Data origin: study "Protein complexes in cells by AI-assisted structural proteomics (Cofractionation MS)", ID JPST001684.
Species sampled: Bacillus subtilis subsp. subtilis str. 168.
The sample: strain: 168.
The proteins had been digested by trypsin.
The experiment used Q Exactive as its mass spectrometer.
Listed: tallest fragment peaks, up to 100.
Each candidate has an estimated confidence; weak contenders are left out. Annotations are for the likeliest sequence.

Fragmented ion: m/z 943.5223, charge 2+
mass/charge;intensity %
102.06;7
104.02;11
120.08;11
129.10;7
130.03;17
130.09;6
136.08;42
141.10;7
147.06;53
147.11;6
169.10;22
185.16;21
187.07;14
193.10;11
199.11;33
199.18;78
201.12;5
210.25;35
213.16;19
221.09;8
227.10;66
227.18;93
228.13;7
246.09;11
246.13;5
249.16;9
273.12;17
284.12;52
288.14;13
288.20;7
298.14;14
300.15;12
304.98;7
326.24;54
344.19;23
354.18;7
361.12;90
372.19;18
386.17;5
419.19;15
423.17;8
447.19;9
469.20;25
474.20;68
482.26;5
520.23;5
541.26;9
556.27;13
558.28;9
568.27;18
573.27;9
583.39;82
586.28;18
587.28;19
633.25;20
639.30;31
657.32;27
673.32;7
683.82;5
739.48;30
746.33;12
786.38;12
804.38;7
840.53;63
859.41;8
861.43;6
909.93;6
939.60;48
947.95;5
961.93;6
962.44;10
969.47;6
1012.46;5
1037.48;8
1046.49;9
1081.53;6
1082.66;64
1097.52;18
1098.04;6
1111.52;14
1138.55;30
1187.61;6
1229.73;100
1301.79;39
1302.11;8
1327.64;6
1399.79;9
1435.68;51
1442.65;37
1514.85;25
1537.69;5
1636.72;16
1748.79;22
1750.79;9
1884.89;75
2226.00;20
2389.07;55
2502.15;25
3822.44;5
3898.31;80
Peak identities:
y2 +LR: 288.20
y5 +PVV: 583.39
y7 +GV: 739.48
y8 +T: 840.53
y9 +V: 939.60
y10 +E[+14.0157]: 1082.66
y11 +F: 1229.73
y14 +DVA: 1514.85
b4: 273.12
b5 +V: 372.19
b7 +DV: 586.28
b8 +A: 657.32
b9 +F: 804.38
b5-H2O: 354.18
b6-H2O: 469.20
b7-H2O: 568.27
b9-H2O: 786.38
a5: 344.19
imm. F: 120.08
ID: TGGGVDVAFE[+14.0157]VTGVPVVLR - fairly confident, 90%
Chemical formula: C85H140N22O26; Monoisotopic mass: 1885.0309 Da; Backbone bonds with an ion: 10 of 18; From protein: (R,R)-butanediol dehydrogenase (bdhA, O34788); Location: 233-251; Organism: Bacillus subtilis; Neutral mass: 1885.030 Da